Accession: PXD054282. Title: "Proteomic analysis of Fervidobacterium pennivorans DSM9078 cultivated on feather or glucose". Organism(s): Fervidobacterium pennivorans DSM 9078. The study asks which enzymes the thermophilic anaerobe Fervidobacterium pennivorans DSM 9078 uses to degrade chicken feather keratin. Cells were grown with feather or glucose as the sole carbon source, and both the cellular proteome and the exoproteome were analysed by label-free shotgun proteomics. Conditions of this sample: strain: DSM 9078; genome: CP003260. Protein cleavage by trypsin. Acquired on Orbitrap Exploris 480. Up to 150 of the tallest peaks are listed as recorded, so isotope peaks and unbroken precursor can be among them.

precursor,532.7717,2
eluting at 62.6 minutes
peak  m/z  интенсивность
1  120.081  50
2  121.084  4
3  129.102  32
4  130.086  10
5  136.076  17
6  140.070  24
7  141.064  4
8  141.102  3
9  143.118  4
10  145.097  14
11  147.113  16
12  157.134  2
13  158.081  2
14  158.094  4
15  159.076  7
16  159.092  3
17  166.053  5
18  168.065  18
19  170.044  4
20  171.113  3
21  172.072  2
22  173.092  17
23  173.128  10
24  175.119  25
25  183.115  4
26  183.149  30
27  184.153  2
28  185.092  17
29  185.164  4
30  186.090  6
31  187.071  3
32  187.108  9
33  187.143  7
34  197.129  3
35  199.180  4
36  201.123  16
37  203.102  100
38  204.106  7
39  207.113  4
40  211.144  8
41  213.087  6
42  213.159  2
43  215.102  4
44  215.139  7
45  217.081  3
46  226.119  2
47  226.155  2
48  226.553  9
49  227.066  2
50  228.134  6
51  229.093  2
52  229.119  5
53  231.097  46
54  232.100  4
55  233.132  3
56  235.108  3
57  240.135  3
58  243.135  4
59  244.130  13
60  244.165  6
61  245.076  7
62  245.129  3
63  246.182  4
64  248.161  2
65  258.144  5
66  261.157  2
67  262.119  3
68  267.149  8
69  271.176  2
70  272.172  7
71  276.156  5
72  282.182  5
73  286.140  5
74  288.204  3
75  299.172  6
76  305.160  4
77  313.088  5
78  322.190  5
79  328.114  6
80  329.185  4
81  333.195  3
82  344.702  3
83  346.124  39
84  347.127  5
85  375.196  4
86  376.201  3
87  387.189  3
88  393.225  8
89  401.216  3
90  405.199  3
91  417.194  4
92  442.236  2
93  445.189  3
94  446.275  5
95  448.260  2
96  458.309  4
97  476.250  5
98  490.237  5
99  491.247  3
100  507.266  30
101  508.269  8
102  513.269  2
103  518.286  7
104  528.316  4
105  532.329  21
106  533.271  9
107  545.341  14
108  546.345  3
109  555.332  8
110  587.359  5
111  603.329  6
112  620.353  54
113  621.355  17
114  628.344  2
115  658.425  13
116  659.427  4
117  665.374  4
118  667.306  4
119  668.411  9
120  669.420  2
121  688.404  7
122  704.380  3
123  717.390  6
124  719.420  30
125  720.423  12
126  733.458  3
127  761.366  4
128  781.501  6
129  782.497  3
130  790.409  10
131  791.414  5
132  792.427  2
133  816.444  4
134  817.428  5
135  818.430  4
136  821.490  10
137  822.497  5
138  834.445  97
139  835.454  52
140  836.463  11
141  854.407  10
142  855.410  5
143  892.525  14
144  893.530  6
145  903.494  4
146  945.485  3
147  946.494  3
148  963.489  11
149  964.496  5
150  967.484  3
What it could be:
1. TEDVLNAFR, 0.99
PTMs: none
Elemental formula: C46H73N13O16
Monoisotopic mass: 1063.5298 Da
Error: -0.9 ppm
Share of listed intensity explained: 50%
Cleavages seen: 8 of 8
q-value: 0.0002
Protein match: ABC-type transport system involved in Fe-S cluster assembly, ATPase component (Ferpe_0527, H9UAX2)
Location: 217-225
Protein's organism: Fervidobacterium pennivorans
Stretches of unproven order: none
Annotation:
120.081 → immonium F
121.084 → immonium F iso1
158.094 → y1-NH3
175.119 → y1
185.164 → internal VL-CO
187.108 → internal DV-CO
203.102 → a2
204.106 → a2 iso1
213.087 → b2-H2O
213.159 → internal VL
215.102 → internal DV
217.081 → internal ED-CO
227.066 → internal ED-H2O
228.134 → internal LN
231.097 → b2
232.100 → b2 iso1
245.076 → internal ED
299.172 → internal LNA
305.160 → y2-NH3
322.190 → y2
328.114 → b3-H2O
346.124 → b3
347.127 → b3 iso1
393.225 → y3
417.194 → a4
445.189 → b4
490.237 → y4-NH3
507.266 → y4
508.269 → y4 iso1
603.329 → y5-NH3
620.353 → y5
621.355 → y5 iso1
719.420 → y6
720.423 → y6 iso1
834.445 → y7
835.454 → y7 iso1
836.463 → y7 iso2
945.485 → y8-H2O
946.494 → y8-H2O iso1
963.489 → y8
964.496 → y8 iso1